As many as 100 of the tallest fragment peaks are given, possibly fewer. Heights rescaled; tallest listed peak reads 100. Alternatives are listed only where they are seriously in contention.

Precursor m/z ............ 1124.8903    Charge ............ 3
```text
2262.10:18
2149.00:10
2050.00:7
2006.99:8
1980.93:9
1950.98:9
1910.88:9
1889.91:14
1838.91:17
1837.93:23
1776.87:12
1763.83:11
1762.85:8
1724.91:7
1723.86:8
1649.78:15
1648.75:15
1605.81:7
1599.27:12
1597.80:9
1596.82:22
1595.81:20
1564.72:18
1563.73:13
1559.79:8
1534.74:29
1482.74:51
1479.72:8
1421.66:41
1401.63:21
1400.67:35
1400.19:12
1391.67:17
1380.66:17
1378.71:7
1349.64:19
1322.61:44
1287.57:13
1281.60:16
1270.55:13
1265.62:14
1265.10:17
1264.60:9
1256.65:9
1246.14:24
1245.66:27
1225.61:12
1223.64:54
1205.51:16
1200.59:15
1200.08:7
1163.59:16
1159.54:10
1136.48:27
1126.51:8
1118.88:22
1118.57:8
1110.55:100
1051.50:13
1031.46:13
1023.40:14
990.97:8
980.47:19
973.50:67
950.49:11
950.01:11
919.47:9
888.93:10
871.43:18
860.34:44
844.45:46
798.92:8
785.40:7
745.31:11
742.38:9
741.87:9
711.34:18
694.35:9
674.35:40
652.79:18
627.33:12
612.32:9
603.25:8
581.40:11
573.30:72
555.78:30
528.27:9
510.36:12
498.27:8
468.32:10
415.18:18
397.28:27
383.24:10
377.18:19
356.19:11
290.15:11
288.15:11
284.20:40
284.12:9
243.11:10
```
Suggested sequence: RMPC[Carbamidomethyl]AEDYLSVVLNQLC[Carbamidomethyl]VLHEK[Carbamyl]TPVSDR (prob. 90%)
Elemental formula: C143H234N42O46S3
Mass error: +2.0 ppm
Explained intensity: 38%
Backbone bonds with an ion: 19 of 27
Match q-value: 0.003
Source protein: Albumin (ALB, P02768)
Protein positions: 469-496
Neutral mass: 3371.649 Da
Annotation:
mz,ion
290.15,y2
377.18,y3
573.30,y5
674.35,y6
742.38,y12++
1596.82,y13
798.92,y13++
1724.91,y14
1838.91,y15
288.15,b2
745.31,b6
860.34,b7
1023.40,b8
1136.48,b9
1322.61,b11
1421.66,b12
711.34,b12++
1534.74,b13
1648.75,b14
1776.87,b15
888.93,b15++
1889.91,b16
2149.00,b18
2262.10,b19
1200.08,b20++
1264.60,b21++
1400.67,b23++
1205.51,b10-H2O
603.25,b10-H2O++
652.79,b11-H2O++
1391.67,b23-H2O++
1118.88,p-H2O+++
356.19,int(LNQ)
1265.10,b21++ iso1

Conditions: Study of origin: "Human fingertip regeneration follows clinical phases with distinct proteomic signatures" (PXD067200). The analysed material came from Homo sapiens. Experimental condition: material: wound fluid; clinical group: fingertip amputation wound; treatment: silicone finger cap. Digestion of the proteins employed trypsin. The spectra were recorded on Q Exactive HF.